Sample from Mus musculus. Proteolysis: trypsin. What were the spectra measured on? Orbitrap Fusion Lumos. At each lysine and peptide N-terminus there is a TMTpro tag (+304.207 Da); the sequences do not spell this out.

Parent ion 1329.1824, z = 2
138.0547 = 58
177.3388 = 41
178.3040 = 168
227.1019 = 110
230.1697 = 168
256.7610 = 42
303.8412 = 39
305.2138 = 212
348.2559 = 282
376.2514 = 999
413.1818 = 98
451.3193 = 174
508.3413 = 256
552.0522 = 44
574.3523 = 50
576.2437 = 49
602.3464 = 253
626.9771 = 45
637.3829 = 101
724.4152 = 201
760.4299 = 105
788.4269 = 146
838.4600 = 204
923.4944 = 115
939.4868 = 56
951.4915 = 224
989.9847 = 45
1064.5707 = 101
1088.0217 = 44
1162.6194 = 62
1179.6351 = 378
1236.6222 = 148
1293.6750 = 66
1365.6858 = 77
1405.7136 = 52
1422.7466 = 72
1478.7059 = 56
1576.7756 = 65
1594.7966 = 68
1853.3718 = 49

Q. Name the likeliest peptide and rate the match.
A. APEWYIGDQNPMLNSEGK
Assignment confidence: 0.99

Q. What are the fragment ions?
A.
451.32 y(1) +K
508.34 y(2) +G
637.38 y(3) +E
724.42 y(4) +S
838.46 y(5) +N
1179.64 y(8) +PML
1293.68 y(9) +N
376.25 b(1) +A
602.35 b(3) +PE
788.43 b(4) +W
951.49 b(5) +Y
1064.57 b(6) +I
1236.62 b(8) +GD
1162.62 y(8)-NH3
348.26 a(1)
574.35 a(3)
760.43 a(4)
923.49 a(5)
227.10 internal-PE
413.18 internal-PEW
576.24 internal-PEWY
305.21 cleaved tag